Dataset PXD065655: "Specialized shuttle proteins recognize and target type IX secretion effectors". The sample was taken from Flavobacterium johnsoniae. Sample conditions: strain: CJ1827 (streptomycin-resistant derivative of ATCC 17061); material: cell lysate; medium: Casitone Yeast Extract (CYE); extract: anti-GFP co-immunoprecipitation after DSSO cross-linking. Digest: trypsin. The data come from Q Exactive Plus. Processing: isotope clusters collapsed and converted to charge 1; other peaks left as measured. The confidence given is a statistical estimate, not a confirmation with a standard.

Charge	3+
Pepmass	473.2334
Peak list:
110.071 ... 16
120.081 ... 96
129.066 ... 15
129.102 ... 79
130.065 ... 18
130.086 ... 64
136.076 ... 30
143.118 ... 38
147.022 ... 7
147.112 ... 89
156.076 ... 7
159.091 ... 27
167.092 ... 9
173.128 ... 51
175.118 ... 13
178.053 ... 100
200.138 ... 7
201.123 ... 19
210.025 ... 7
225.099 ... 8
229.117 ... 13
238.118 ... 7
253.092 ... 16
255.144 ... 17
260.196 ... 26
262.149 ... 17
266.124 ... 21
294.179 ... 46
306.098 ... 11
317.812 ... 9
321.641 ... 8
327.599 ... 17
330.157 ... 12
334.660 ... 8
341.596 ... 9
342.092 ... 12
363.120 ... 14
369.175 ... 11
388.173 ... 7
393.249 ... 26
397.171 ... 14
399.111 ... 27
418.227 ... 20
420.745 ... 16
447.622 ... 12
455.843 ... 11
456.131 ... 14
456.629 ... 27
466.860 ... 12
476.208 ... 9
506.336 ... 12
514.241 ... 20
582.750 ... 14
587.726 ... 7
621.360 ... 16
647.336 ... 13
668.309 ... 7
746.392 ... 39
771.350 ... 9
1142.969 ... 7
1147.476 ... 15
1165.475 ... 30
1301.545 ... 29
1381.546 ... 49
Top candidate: [+57.0215]-AHFTWATQVGDK (55%); else AH[+57.0215]FTWATQVGDK (30%)
The doubt is over which residue is modified.
Neutral mass: 1416.678 Da
Identified fragments under the best match: 147.112 (y1), 418.227 (y4), 647.336 (y6), 129.066 (b1), 266.124 (b2), 514.241 (b4), 771.350 (b6), 129.102 (y1-H2O), 130.086 (y1-NH3), 110.071 (Imm-H), 120.081 (Imm-F), 159.091 (Imm-W)